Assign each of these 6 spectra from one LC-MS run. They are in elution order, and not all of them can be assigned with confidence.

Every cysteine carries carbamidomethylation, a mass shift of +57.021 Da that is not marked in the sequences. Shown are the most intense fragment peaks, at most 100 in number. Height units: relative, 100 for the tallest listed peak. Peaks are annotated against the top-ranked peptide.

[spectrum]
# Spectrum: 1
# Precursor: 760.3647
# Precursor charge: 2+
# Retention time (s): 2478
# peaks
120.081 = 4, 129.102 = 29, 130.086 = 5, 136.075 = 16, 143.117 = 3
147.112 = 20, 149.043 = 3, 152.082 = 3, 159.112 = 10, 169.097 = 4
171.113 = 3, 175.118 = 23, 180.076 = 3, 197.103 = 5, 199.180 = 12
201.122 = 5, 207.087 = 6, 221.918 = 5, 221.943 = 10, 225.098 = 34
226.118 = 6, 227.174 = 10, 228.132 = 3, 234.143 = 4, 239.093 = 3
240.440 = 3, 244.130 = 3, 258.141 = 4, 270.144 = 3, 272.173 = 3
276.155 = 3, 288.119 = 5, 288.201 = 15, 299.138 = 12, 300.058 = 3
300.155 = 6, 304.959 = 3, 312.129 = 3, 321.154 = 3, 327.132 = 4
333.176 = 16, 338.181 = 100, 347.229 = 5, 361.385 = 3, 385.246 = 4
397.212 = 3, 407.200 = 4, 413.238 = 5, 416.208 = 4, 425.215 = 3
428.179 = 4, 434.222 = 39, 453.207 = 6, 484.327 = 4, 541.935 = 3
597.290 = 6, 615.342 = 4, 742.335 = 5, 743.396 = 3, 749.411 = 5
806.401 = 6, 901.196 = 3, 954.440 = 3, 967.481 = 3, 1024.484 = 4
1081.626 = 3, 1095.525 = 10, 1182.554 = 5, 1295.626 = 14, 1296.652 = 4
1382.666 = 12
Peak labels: 175.118 -> y1 +R; 338.181 -> y2 +Y; 453.207 -> y3 +N[Deamidated]; 1024.484 -> y8; 1095.525 -> y9 +A; 1295.626 -> y11 +SL; 1382.666 -> y12 +S; 225.098 -> b2 +HS; 312.129 -> b3 +S; 425.215 -> b4 +L; 954.440 -> b9; 1182.554 -> b11 +IN[Deamidated]; 321.154 -> y2-NH3; 207.087 -> b2-H2O; 407.200 -> b4-H2O; 197.103 -> a2; 199.180 -> int(II-CO); 201.122 -> int(SL); 227.174 -> int(II); 136.075 -> imm(Y)
Leading candidate: HSSLAGCQIIN[Deamidated]YR, confident
Explained intensity: 47%
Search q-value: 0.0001

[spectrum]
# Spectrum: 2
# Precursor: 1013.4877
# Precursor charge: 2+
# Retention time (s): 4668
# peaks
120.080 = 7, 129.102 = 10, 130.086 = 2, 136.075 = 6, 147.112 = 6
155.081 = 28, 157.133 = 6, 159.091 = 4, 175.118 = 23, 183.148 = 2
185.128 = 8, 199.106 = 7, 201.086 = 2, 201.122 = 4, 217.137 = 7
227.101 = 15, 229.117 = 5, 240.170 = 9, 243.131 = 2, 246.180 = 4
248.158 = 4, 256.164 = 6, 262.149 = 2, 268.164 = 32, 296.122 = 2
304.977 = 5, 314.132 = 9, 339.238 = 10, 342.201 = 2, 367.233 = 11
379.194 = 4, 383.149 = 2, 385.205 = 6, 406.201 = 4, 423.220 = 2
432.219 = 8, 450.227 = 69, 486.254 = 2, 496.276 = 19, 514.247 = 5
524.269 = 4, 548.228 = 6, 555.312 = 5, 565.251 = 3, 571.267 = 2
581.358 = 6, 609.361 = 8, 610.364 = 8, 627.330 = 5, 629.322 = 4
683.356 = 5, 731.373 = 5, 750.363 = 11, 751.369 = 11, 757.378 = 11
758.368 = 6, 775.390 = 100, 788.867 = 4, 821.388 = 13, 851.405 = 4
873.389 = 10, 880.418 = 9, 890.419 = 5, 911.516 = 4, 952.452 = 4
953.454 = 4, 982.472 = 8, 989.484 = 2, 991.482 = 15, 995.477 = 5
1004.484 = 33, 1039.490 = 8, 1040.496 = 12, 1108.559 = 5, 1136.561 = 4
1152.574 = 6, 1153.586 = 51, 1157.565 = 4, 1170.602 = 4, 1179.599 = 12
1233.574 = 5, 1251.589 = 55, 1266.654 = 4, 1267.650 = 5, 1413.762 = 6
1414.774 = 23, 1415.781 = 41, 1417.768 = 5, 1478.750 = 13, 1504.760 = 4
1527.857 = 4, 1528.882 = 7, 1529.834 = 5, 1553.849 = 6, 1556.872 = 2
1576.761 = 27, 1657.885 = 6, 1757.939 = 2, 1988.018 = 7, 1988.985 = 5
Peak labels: none
Leading candidate: unassigned

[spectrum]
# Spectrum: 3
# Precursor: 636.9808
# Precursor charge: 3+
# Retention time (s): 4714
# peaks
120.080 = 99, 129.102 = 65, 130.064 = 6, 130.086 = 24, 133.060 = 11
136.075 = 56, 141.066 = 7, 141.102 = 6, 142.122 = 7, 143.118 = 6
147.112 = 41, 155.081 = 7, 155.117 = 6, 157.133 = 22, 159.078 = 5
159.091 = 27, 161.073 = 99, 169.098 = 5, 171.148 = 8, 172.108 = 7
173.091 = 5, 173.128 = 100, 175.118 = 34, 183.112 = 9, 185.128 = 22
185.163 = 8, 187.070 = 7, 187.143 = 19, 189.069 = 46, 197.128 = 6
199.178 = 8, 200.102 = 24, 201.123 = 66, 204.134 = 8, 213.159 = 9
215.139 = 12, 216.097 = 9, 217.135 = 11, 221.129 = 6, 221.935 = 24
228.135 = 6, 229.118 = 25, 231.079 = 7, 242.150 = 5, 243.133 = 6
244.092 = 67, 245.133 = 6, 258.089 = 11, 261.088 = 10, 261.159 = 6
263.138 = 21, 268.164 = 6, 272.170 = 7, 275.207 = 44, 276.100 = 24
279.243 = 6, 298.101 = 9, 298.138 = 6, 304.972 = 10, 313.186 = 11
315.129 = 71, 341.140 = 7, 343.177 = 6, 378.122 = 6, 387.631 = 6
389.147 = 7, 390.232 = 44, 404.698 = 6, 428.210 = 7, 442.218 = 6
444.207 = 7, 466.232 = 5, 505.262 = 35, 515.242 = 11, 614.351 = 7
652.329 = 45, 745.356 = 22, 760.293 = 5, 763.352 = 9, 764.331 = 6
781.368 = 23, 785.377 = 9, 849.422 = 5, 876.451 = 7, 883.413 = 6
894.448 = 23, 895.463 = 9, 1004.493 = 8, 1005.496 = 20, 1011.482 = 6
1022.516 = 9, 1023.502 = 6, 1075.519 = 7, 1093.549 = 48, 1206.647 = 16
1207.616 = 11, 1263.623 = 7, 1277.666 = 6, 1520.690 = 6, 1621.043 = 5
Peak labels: 147.112 -> y1 +K; 275.207 -> y2 +K; 390.232 -> y3 +D; 505.262 -> y4 +N[Deamidated]; 652.329 -> y5 +F; 781.368 -> y6 +E; 894.448 -> y7 +L; 1022.516 -> y8 +Q; 1093.549 -> y9 +A; 1206.647 -> y10 +L; 1277.666 -> y11 +A; 189.069 -> b2 +GM; 276.100 -> b3 +S; 129.102 -> y1-H2O; 130.086 -> y1-NH3; 763.352 -> y6-H2O; 876.451 -> y7-H2O; 1004.493 -> y8-H2O; 1005.496 -> y8-NH3; 258.089 -> b3-H2O; 161.073 -> a2; 313.186 -> int(QAL); 315.129 -> int(DQA); 428.210 -> int(IDQA); 444.207 -> int(SIDQ); 120.080 -> imm(F)
Leading candidate: GMSIDQALAQLEFN[Deamidated]DKK, confident
Explained intensity: 47%
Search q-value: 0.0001

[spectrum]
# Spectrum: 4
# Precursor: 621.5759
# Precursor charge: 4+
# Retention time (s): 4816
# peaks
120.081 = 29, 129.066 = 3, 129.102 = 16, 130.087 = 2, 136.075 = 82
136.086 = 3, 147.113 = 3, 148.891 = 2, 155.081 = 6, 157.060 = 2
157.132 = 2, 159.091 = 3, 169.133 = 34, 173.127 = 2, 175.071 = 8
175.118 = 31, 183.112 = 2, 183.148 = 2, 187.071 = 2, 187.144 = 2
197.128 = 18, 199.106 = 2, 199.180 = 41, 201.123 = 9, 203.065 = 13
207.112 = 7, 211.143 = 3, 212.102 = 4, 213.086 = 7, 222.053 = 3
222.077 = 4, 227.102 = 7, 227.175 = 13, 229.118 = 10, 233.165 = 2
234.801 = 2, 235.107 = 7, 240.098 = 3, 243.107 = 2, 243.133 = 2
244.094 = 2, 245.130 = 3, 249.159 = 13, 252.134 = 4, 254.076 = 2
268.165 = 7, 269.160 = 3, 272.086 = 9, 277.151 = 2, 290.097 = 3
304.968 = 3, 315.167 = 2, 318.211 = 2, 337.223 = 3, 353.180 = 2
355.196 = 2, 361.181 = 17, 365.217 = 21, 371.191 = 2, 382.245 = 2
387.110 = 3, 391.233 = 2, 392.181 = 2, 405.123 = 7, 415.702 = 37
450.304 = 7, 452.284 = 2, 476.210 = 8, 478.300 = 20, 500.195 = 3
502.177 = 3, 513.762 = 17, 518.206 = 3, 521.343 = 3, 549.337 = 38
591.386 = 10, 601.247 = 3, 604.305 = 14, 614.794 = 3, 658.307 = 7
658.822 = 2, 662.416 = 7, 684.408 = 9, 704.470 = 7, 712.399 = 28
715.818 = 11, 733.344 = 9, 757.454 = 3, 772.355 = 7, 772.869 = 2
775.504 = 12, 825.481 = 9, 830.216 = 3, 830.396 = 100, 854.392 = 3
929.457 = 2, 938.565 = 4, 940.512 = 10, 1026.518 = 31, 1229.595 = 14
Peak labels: 175.118 -> y1 +R; 361.181 -> y3 +AD; 476.210 -> y4 +D; 604.305 -> y5 +K; 733.344 -> y6 +E; 830.396 -> y7 +P; 415.702 -> y7++; 929.457 -> y8 +V; 1026.518 -> y9 +P; 513.762 -> y9++; 614.794 -> y11++ +SD; 658.307 -> y12++ +S; 715.818 -> y13++ +D; 772.355 -> y14++ +L; 227.175 -> b2 +IL; 478.300 -> b5 +PPG; 591.386 -> b6 +L; 704.470 -> b7 +L; 775.504 -> b8 +A; 938.565 -> b9 +Y; 199.180 -> a2; 450.304 -> a5; 155.081 -> int(PG); 157.060 -> int(SS-H2O); 169.133 -> int(PV-CO); 175.071 -> int(SS); 183.148 -> int(LP-CO); 187.071 -> int(DA); 197.128 -> int(PV); 199.106 -> int(PE-CO); 201.123 -> int(LD-CO); 203.065 -> int(DS); 207.112 -> int(AY-CO); 211.143 -> int(LP); 213.086 -> int(DP); 227.102 -> int(PE); 229.118 -> int(LD); 235.107 -> int(AY); 249.159 -> int(YL-CO); 252.134 -> int(PPG); 268.165 -> int(PGL); 272.086 -> int(DSS-H2O); 277.151 -> int(YL); 290.097 -> int(DSS); 315.167 -> int(KDA); 355.196 -> int(PEK); 365.217 -> int(LPPG); 392.181 -> int(YLD); 405.123 -> int(DSSD); 452.284 -> int(PGLLA); 549.337 -> int(PPGLLA); 136.075 -> imm(Y)
Leading candidate: ILPPGLLAYLDSSDPVPEKDADR picked at isotope +2, confident
Explained intensity: 77%
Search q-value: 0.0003

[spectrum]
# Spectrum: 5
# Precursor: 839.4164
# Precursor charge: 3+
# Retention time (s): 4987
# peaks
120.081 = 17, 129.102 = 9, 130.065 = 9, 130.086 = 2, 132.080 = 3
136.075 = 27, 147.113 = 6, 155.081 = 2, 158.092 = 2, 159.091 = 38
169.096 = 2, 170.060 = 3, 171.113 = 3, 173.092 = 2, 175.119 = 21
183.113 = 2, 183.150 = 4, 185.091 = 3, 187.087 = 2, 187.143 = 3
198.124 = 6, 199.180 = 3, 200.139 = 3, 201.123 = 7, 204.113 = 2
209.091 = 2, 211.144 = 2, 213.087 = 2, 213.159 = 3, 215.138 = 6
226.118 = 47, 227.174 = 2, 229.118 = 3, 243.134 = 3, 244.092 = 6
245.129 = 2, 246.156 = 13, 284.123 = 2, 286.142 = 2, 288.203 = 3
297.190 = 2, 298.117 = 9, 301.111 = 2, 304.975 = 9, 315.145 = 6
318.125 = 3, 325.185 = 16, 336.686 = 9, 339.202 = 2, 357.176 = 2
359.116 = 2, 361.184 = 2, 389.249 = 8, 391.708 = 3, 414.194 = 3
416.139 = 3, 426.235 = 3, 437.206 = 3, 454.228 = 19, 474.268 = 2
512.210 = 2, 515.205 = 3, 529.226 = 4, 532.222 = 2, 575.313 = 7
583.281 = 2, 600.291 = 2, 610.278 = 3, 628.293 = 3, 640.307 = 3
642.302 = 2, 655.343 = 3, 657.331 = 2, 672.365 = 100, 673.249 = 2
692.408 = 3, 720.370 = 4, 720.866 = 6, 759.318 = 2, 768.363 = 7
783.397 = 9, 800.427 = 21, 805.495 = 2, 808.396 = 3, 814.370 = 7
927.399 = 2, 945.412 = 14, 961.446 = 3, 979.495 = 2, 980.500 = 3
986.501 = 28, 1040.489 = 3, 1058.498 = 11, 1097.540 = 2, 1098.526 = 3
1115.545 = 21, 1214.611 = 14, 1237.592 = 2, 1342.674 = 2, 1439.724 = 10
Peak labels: 175.119 -> y1 +R; 288.203 -> y2 +L; 389.249 -> y3 +T; 575.313 -> y5 +GE; 672.365 -> y6 +P; 336.686 -> y6++; 800.427 -> y7 +Q; 986.501 -> y8 +W; 1115.545 -> y9 +E; 1214.611 -> y10 +V; 1342.674 -> y11 +Q; 171.113 -> b2 +LG; 286.142 -> b3 +D; 414.194 -> b4 +Q; 529.226 -> b5 +D; 628.293 -> b6 +V; 814.370 -> b7 +W; 945.412 -> b8 +M; 1058.498 -> b9 +L; 158.092 -> y1-NH3; 655.343 -> y6-NH3; 783.397 -> y7-NH3; 391.708 -> y7-H2O++; 1097.540 -> y9-H2O; 1098.526 -> y9-NH3; 610.278 -> b6-H2O; 927.399 -> b8-H2O; 1040.489 -> b9-H2O; 155.081 -> int(PG); 187.143 -> int(TL-CO); 198.124 -> int(QP-CO); 201.123 -> int(VE-CO); 215.138 -> int(TL); 226.118 -> int(QP); 229.118 -> int(VE); 244.092 -> int(DQ); 245.129 -> int(ML); 284.123 -> int(PGE); 301.111 -> int(GDQ); 315.145 -> int(WQ); 318.125 -> int(WM); 357.176 -> int(QVE); 359.116 -> int(DQD); 416.139 -> int(GDQD); 532.222 -> int(DVWM); 159.091 -> imm(W)
Leading candidate: LGDQDVWMLP[Oxidation]QVEWQPGETLR picked at isotope +3, leaning; else LGDQDVWM[Oxidation]LPQVEWQPGETLR picked at isotope +3, doubtful
These differ only in where the modification sits.

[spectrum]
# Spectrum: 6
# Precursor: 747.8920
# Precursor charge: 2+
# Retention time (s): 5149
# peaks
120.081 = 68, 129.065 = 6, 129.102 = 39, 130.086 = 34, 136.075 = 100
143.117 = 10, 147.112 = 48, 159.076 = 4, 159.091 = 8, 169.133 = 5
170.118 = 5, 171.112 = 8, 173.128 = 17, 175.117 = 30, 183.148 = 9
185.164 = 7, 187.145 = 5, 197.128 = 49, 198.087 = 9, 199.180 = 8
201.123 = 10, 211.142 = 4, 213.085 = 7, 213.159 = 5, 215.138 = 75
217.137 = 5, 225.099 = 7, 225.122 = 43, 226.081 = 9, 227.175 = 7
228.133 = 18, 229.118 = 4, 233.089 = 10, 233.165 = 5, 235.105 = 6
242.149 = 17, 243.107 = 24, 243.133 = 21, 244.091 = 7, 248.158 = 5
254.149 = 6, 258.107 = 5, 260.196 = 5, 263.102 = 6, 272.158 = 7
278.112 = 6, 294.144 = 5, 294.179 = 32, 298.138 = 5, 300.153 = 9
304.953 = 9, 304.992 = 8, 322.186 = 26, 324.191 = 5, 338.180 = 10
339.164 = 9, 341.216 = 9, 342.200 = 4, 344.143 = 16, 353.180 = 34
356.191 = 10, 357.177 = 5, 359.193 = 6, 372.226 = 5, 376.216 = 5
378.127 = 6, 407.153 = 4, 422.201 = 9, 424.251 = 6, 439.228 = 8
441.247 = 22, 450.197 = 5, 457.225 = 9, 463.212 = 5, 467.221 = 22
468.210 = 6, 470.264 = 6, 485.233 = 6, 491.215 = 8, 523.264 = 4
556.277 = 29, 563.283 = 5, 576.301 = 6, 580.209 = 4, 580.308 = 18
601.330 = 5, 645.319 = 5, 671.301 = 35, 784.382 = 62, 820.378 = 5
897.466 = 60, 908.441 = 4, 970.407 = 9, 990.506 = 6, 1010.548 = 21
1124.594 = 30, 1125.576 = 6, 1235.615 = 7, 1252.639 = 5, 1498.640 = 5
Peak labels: 147.112 -> y1 +K; 294.179 -> y2 +F; 441.247 -> y3 +F; 556.277 -> y4 +D; 671.301 -> y5 +D; 784.382 -> y6 +L; 897.466 -> y7 +L; 1010.548 -> y8 +L; 1124.594 -> y9 +N; 1252.639 -> y10 +Q; 243.133 -> b2 +EL; 485.233 -> b4 +QN; 129.102 -> y1-H2O; 130.086 -> y1-NH3; 1235.615 -> y10-NH3; 225.122 -> b2-H2O; 353.180 -> b3-H2O; 467.221 -> b4-H2O; 468.210 -> b4-NH3; 580.308 -> b5-H2O; 215.138 -> a2; 199.180 -> int(LL-CO); 201.123 -> int(LD-CO); 227.175 -> int(LL); 228.133 -> int(NL); 229.118 -> int(LD); 235.105 -> int(DF-CO); 242.149 -> int(LQ); 243.107 -> int(QN); 263.102 -> int(DF); 341.216 -> int(NLL); 342.200 -> int(LLD); 344.143 -> int(LDD); 356.191 -> int(LQN); 378.127 -> int(DDF); 457.225 -> int(LLDD); 120.081 -> imm(F)
Leading candidate: ELQNLLLDDFFK, confident
Explained intensity: 60%
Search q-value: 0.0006

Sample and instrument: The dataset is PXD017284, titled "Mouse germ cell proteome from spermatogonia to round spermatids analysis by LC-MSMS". Biological source: Mus musculus. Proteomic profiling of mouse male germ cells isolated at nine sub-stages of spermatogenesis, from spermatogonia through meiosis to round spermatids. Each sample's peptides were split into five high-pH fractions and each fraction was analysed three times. Sample details: material: male germ cells; fraction: fraction 2. Digest: trypsin. Spectra were recorded on Q Exactive HF using HCD fragmentation.